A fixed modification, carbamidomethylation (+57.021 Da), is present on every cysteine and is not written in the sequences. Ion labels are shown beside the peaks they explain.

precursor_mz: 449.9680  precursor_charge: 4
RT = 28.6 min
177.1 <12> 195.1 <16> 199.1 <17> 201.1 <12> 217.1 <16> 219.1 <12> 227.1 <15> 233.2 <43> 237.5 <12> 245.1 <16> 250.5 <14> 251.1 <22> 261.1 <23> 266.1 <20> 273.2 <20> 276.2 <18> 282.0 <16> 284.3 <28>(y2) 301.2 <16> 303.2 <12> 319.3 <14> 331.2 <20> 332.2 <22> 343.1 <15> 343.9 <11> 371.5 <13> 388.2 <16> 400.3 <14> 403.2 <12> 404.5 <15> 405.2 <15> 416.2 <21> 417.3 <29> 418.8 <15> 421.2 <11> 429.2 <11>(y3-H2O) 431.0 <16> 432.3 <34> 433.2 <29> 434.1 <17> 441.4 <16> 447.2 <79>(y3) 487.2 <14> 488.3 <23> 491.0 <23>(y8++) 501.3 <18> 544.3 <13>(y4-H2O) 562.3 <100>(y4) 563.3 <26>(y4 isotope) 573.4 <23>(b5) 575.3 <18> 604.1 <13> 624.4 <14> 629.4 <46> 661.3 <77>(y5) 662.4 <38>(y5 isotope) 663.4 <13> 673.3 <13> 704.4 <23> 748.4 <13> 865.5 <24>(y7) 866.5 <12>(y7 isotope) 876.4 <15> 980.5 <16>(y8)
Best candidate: LKPYADEDGFVDYHK
Estimated probability: 0.99
Runners-up: -
Chemical formula: C83H117N19O26 | Calculated monoisotopic mass: 1795.8417 Da | Precursor error: +0.7 ppm | Share of listed intensity explained: 34% | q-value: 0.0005 | Neutral mass: 1795.843 Da | Order not fixed by the main ion series: L1-A5, D6-E7, G9-F10, H14-K15

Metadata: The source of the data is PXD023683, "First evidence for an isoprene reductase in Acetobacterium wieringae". Enzyme: trypsin. Measured on Orbitrap Fusion Lumos (HCD). MS2 resolution: low (0.5 m/z tolerance).